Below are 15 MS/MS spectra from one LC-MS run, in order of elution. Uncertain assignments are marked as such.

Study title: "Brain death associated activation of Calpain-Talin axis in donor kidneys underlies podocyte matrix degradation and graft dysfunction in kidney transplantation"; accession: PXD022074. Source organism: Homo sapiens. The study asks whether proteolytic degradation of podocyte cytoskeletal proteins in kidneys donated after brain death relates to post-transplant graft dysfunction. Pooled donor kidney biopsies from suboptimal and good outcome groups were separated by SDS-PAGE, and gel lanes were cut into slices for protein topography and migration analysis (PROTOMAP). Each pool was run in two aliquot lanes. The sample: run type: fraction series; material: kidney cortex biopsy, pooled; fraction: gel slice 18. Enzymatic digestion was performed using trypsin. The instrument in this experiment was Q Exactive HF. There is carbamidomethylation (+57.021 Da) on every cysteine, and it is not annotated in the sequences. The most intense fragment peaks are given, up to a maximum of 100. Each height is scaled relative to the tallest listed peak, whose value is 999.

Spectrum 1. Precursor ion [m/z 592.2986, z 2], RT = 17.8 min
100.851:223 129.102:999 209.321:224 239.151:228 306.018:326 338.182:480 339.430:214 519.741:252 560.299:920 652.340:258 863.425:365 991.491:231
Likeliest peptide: KQQM(+15.99)GKEYR, 0.90
Annotated peaks:
239.151  b(2)-18
338.182  y(2)
519.741  y(8)-17^2+
560.299  p-64^2+
652.340  y(5)
991.491  y(8)-64

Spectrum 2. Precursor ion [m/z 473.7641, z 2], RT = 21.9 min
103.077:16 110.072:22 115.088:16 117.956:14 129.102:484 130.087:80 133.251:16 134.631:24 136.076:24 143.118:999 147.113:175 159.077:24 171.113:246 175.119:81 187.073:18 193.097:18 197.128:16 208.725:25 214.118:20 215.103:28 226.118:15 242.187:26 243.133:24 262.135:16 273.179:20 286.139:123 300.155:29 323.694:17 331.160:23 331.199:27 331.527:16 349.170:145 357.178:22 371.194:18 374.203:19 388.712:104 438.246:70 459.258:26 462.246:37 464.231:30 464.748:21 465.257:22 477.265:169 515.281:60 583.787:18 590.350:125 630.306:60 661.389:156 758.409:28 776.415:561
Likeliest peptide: AVDALKSDK, 0.99
Annotated peaks:
129.102  y(1)-18
130.087  y(1)-17
143.118  a(2)
147.113  y(1)
159.077  int DA-28
171.113  b(2)
187.073  int DA
215.103  int VD
242.187  int LK
286.139  b(3)
300.155  int DAL
331.160  y(3)-18
331.199  y(6)^2+
349.170  y(3)
357.178  b(4)
388.712  y(7)^2+
438.246  y(8)^2+
459.258  y(4)-18
465.257  p-17^2+
477.265  y(4)
590.350  y(5)
661.389  y(6)
758.409  y(7)-18
776.415  y(7)

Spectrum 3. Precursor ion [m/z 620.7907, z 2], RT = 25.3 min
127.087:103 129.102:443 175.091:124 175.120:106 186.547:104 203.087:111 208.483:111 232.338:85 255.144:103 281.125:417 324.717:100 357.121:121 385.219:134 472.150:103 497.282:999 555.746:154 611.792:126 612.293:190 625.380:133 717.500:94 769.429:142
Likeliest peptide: (-17.03)-QGGMDGSKPAGPR, 0.90
Annotated peaks:
175.120  y(1)
255.144  y(2)-17
357.121  b(4)
385.219  y(8)^2+
472.150  b(5)
497.282  y(5)
611.792  p-18^2+
612.293  p-18^2+ M+1
625.380  y(6)
769.429  y(8)

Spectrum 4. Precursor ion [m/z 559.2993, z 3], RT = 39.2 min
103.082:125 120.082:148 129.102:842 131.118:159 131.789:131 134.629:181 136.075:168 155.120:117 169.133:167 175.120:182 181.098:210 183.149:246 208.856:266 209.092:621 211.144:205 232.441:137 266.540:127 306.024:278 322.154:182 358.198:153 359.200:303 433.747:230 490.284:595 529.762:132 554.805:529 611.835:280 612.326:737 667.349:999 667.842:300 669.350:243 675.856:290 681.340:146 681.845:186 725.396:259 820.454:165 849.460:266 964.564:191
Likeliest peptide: EPVQNEISATYIRR, 0.98
Annotated peaks:
136.075  immonium Y
175.120  y(1)
209.092  b(2)-18
433.747  y(7)^2+
490.284  y(8)^2+
554.805  y(9)^2+
611.835  y(10)^2+
667.349  y(11)-17^2+
675.856  y(11)^2+
725.396  y(12)^2+
849.460  y(7)-17

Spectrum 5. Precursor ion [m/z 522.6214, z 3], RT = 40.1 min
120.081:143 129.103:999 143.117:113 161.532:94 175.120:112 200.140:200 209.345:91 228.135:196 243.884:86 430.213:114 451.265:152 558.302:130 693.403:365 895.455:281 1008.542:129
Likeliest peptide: KNIMALSDGGKLYR, 0.90
Annotated peaks:
175.120  y(1)
430.213  int NIMA
451.265  y(3)
558.302  b(5)
693.403  y(6)
895.455  y(8)
1008.542  y(9)

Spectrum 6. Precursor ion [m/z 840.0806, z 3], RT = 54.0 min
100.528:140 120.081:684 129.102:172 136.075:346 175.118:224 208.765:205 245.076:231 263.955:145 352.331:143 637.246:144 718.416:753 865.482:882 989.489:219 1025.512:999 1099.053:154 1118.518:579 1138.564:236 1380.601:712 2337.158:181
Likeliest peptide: GGQALRDAGYEFDICFTSVQKR, 0.90
Annotated peaks:
120.081  immonium F
136.075  immonium Y
175.118  y(1)
718.416  y(6)
865.482  y(7)
989.489  b(10)
1025.512  y(8)
1118.518  b(11)
1138.564  y(19)^2+
1380.601  b(13)

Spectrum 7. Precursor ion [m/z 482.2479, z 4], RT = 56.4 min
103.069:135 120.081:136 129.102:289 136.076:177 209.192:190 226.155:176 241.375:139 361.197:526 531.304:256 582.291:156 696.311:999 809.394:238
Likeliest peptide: YRNFDIPKEMTGIWR, 0.90
Annotated peaks:
120.081  immonium F
136.076  immonium Y
226.155  int PK
361.197  y(2)
531.304  y(4)
582.291  b(9)^2+
696.311  b(5)
809.394  b(6)

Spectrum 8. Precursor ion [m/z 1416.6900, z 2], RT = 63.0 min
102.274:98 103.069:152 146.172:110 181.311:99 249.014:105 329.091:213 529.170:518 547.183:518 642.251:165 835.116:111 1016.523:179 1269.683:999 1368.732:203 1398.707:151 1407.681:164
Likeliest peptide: EGCEAIVDTGTSLMVGPVDEVRELQK, 0.60
Annotated peaks:
329.091  b(3)-18
529.170  b(5)-18
547.183  b(5)
642.251  b(6)-18
1016.523  y(8)
1269.683  y(11)
1368.732  y(12)
1407.681  p-18^2+

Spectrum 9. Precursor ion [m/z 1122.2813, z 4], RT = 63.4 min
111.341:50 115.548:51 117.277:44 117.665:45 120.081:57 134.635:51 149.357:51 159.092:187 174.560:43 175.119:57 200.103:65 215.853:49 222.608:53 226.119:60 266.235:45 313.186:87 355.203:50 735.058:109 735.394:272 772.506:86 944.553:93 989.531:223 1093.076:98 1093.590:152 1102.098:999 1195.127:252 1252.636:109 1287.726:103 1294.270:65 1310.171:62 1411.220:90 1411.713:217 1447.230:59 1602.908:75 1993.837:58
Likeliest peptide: QAIDDDCNQTGQM(+15.99)TAGFLDWPQGTFASQVTLEGDKLKVER, 0.90
Annotated peaks:
120.081  immonium F
159.092  immonium W
175.119  y(1)
200.103  b(2)
226.119  int PQ
313.186  b(3)
735.058  y(20)^3+
735.394  y(20)^3+ M+1
772.506  y(6)
944.553  y(8)
989.531  y(18)^2+
1093.076  y(20)-18^2+
1093.590  y(20)-17^2+
1102.098  y(20)^2+
1195.127  y(21)^2+
1252.636  y(22)^2+
1287.726  y(11)
1411.220  y(25)^2+
1411.713  y(25)^2+ M+1

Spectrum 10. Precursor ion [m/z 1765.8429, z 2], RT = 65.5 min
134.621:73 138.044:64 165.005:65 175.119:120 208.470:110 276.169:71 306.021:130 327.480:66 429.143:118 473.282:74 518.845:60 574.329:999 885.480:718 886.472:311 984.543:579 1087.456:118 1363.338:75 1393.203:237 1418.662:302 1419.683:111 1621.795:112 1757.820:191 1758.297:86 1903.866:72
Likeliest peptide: (+42.01)-MDSAGQDINLNSPNKGLLSDSMTDVPVDTGVAAR, 0.60
Annotated peaks:
175.119  y(1)
429.143  b(4)-18
473.282  y(5)
574.329  y(6)
885.480  y(9)
984.543  y(10)
1621.795  y(32)^2+

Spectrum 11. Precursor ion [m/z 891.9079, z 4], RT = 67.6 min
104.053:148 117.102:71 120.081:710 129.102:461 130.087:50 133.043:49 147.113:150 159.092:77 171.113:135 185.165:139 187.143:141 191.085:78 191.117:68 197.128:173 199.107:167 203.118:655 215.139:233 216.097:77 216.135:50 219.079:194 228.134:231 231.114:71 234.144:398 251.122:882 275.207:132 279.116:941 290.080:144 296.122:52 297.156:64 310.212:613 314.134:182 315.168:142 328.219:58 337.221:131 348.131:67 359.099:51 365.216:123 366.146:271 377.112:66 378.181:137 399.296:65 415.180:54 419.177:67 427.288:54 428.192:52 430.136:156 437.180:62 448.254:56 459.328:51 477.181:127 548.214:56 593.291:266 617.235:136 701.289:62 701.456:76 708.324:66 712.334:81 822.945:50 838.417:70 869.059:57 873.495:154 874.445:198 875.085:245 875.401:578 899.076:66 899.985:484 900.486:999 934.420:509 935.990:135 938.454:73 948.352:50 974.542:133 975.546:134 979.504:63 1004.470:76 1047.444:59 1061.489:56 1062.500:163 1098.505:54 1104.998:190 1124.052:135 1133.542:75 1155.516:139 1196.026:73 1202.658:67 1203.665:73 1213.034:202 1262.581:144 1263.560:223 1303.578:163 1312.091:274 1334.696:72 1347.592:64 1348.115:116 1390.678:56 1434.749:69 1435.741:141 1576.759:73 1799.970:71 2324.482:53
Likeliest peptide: FMVQSMFAPTDTSDMEAVWKEAKPEDLMDSK, 0.99
Annotated peaks:
104.053  immonium M
120.081  immonium F
129.102  y(1)-18
130.087  y(1)-17
147.113  y(1)
159.092  immonium W
216.135  y(2)-18
234.144  y(2)
251.122  a(2)
279.116  b(2)
296.122  int PTD-18
297.156  y(5)^2+
314.134  int PTD
366.146  int SMF
378.181  b(3)
415.180  int PTDT
419.177  y(7)^2+
437.180  int SMFA
593.291  y(5)
617.235  int PTDTSD
708.324  y(6)
838.417  y(14)^2+
875.085  y(23)^3+
934.420  y(8)
938.454  y(16)^2+
1061.489  y(18)^2+
1062.500  y(9)
1104.998  y(19)^2+
1133.542  y(10)
1155.516  y(20)^2+
1213.034  y(21)^2+
1262.581  y(11)
1263.560  y(22)^2+
1303.578  y(23)-17^2+
1312.091  y(23)^2+
1347.592  y(24)^2+
1390.678  y(12)
1576.759  y(13)

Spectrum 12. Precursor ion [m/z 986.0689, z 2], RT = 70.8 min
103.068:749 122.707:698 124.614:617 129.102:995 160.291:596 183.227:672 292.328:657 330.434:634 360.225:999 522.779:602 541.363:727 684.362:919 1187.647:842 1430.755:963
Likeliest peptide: KVSLLGWSDGGITALIAAAK, 0.60
Annotated peaks:
129.102  y(1)-18
360.225  y(4)
541.363  b(5)
684.362  b(14)-18^2+
1187.647  y(13)
1430.755  y(15)

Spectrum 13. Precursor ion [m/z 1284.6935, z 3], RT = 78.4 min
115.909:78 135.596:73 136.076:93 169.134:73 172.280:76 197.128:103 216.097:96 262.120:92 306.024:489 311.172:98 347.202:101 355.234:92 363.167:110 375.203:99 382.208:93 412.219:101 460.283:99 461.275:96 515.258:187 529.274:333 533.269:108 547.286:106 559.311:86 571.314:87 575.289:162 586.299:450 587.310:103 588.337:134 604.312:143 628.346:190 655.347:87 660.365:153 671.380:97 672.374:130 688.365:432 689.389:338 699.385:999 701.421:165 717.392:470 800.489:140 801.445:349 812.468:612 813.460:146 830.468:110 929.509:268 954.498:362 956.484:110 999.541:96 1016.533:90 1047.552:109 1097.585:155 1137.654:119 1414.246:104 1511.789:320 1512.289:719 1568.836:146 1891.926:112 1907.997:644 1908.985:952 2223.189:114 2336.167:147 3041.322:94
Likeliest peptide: ALGTGFGIIPVGGTYLIQSVPAELNMDHTVVLQLAEK, 0.90
Annotated peaks:
136.076  immonium Y
169.134  int PV-28
197.128  int PV
216.097  int QS
262.120  int GFG
311.172  int PVGG
355.234  int LIQ
363.167  int GTGF
375.203  int GFGI
382.208  b(5)-18
412.219  int QSVP
460.283  y(4)
529.274  b(6)-18
547.286  b(6)
571.314  y(5)-17
586.299  b(7)-18
588.337  y(5)
604.312  b(7)
699.385  b(8)-18
701.421  y(6)
717.392  b(8)
800.489  y(7)
812.468  b(9)-18
830.468  b(9)
954.498  y(17)^2+
1047.552  y(19)^2+
1137.654  y(10)
1511.789  y(28)^2+
1512.289  y(28)^2+ M+1
1907.997  y(17)
1908.985  y(17) M+1

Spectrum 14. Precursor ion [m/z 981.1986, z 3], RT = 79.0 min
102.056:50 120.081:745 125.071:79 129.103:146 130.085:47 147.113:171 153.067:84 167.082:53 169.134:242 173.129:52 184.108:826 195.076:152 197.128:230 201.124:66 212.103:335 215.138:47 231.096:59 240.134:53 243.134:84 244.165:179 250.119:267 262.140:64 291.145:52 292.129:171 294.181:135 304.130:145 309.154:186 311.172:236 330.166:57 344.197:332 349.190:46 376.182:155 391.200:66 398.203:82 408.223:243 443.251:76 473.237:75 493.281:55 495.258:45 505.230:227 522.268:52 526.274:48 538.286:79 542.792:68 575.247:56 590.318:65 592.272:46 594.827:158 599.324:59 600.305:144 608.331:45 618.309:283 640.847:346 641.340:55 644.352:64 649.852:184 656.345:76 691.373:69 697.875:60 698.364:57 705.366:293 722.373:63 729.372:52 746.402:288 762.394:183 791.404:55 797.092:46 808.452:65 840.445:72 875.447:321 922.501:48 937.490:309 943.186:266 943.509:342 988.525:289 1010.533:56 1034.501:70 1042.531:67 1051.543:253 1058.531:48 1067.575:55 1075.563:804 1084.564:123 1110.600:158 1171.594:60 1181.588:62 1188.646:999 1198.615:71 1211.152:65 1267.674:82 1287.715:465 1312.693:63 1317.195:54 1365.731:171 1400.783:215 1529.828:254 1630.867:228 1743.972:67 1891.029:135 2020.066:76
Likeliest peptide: NPPVNSLSLEFLTELVISLEKLENDK, 0.99
Annotated peaks:
102.056  immonium E
120.081  immonium F
129.103  y(1)-18
130.085  y(1)-17
147.113  y(1)
169.134  int PV-28
173.129  int SL-28
184.108  a(2)
195.076  b(2)-17
197.128  int PV
201.124  int SL
212.103  b(2)
215.138  int LT
231.096  int TE
243.134  int LE
262.140  y(2)
291.145  b(3)-18
292.129  b(3)-17
294.181  int PPV
309.154  b(3)
311.172  int PVN
330.166  int SLE
376.182  y(3)
391.200  b(4)-17
398.203  int PVNS
408.223  b(4)
443.251  int LSLE
495.258  int PPVNS
505.230  y(4)
522.268  b(5)
538.286  y(9)^2+
592.272  b(6)-17
594.827  y(10)^2+
600.305  y(5)-18
618.309  y(5)
644.352  y(11)^2+
705.366  b(7)-17
722.373  b(7)
729.372  y(6)-17
746.402  y(6)
791.404  b(8)-18
875.447  y(7)
922.501  b(9)
943.186  y(25)^3+
988.525  y(8)
1010.533  y(17)^2+
1034.501  b(10)-17
1051.543  b(10)
1058.531  y(9)-17
1075.563  y(9)
1110.600  y(19)^2+
1181.588  b(11)-17
1188.646  y(10)
1198.615  b(11)
1267.674  y(22)^2+
1287.715  y(11)
1317.195  y(23)^2+
1365.731  y(24)^2+
1400.783  y(12)
1529.828  y(13)
1630.867  y(14)
1743.972  y(15)
1891.029  y(16)
2020.066  y(17)

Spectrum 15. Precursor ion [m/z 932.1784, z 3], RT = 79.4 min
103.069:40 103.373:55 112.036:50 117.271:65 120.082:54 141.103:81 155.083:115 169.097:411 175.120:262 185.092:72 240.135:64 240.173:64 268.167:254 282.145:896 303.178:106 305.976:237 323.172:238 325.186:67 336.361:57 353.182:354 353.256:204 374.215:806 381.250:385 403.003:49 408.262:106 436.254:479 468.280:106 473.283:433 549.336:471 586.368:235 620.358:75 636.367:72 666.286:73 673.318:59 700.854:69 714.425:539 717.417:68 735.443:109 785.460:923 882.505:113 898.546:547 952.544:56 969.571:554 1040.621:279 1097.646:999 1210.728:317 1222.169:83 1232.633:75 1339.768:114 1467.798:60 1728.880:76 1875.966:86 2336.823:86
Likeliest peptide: (+42.01)-AAPAPGLISVFSSSQELGAALAQLVAQR, 0.99
Annotated peaks:
120.082  immonium F
141.103  int AP-28
155.083  int PG
169.097  int AP
175.120  y(1)
185.092  b(2)
240.135  int APA
268.167  int PGL
282.145  b(3)
303.178  y(2)
323.172  int PAPG
325.186  a(4)
353.182  b(4)
374.215  y(3)
381.250  int PGLI
436.254  int PAPGL
468.280  int PGLIS
473.283  y(4)
549.336  int PAPGLI
586.368  y(5)
714.425  y(6)
785.460  y(7)
898.546  y(8)
1040.621  y(10)
1097.646  y(11)
1210.728  y(12)
1339.768  y(13)